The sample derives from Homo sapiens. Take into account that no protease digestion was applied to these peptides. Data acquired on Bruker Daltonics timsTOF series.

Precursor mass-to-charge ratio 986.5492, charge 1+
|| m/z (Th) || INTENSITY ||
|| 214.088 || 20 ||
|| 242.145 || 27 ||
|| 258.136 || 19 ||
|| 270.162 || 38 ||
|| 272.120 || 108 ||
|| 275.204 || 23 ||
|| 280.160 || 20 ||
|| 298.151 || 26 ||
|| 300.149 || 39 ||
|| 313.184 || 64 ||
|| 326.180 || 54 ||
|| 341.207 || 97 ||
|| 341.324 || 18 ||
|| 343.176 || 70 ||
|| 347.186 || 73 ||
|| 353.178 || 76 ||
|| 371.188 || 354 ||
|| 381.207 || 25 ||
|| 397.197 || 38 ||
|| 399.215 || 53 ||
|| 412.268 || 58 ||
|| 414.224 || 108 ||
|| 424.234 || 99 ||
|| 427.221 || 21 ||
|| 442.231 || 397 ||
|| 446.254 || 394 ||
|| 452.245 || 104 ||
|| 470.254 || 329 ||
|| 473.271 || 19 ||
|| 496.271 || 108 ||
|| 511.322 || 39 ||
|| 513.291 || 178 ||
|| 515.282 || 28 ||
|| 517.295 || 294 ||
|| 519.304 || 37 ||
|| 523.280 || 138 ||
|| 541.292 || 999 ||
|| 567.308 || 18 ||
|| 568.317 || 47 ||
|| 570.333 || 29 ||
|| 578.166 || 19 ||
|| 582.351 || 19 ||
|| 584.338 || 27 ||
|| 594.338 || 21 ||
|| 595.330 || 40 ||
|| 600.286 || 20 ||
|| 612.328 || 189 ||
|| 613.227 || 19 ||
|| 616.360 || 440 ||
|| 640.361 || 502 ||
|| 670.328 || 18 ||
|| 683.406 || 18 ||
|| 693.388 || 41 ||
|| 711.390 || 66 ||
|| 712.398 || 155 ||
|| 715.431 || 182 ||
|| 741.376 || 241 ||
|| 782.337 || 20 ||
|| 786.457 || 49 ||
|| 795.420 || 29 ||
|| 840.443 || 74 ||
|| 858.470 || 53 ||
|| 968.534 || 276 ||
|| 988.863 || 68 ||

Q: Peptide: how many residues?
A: 10 amino acid residues.

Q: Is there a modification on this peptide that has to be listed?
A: No modifications to list.

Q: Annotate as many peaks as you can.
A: y3 +AEK (347.186), y4 +V (446.254), y5 +A (517.295), y6 +V (616.360), y7 +V (715.431), y8 +A (786.457), b3 +EAA (272.120), b4 +V (371.188), b5 +V (470.254), b6 +A (541.292), b7 +V (640.361), b8 +A (711.390), b9 +E (840.443), b5-H2O (452.245), b6-H2O (523.280), b8-H2O (693.388), a6 (513.291), a8 (683.406), precursor-H2O (968.534), internal AAV (242.145), internal VAE (300.149)

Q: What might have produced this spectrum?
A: EAAVVAVAEK
P(correct): 0.99

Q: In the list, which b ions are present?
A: b3, b4, b5, b6, b7, b8 and b9.